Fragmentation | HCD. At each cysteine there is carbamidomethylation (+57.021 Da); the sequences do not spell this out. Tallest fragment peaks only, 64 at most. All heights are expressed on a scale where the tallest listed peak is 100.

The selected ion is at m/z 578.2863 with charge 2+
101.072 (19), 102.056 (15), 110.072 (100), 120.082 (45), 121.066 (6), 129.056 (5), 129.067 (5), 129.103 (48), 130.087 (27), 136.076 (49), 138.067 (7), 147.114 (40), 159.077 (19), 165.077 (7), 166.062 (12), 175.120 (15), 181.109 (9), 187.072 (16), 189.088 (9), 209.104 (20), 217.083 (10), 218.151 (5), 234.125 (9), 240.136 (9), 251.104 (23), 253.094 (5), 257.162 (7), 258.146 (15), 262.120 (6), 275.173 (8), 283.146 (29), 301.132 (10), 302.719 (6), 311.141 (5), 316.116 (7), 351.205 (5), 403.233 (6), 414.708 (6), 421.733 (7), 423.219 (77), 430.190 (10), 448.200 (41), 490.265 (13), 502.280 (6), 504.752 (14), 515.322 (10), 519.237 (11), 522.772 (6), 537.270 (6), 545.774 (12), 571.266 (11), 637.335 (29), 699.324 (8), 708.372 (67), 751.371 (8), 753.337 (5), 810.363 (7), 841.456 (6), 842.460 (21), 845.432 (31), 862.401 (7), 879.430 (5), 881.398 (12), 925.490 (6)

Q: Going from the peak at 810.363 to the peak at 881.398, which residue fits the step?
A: Difference 71.035, in line with alanine (A) (residue mass 71.037).

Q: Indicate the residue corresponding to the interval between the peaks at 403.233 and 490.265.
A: Gap 87.032: serine (S), residue mass 87.032.

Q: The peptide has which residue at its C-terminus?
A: It is lysine (K).

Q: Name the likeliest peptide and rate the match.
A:
- FYHAFSGAQK, very high

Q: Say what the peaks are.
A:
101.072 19 Q immonium
102.056 15 ?
110.072 100 H immonium
120.082 45 F immonium
121.066 6 ?
129.056 5 ?
129.067 5 internal GA
129.103 48 y1-H2O
130.087 27 y1-NH3
136.076 49 Y immonium
138.067 7 ?
147.114 40 y1
159.077 19 ?
165.077 7 ?
166.062 12 ?
175.120 15 ?
181.109 9 internal HA-CO
187.072 16 ?
189.088 9 ?
209.104 20 internal HA
217.083 10 ?
218.151 5 ?
234.125 9 ?
240.136 9 ?
251.104 23 ?
253.094 5 ?
257.162 7 y2-H2O
258.146 15 y2-NH3
262.120 6 ?
275.173 8 y2
283.146 29 a2
301.132 10 internal YH
302.719 6 ?
311.141 5 b2
316.116 7 ?
351.205 5 ?
403.233 6 y4
414.708 6 y8-NH3++
421.733 7 ?
423.219 77 y8++
430.190 10 b3-H2O
448.200 41 b3
490.265 13 y5
502.280 6 ?
504.752 14 y9++
515.322 10 ?
519.237 11 b4
522.772 6 ?
537.270 6 ?
545.774 12 ?
571.266 11 ?
637.335 29 y6
699.324 8 ?
708.372 67 y7
751.371 8 ?
753.337 5 b6
810.363 7 b7
841.456 6 ?
842.460 21 ?
845.432 31 y8
862.401 7 ?
879.430 5 ?
881.398 12 b8
925.490 6 ?

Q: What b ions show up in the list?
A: b2, b3, b4, b6, b7 and b8.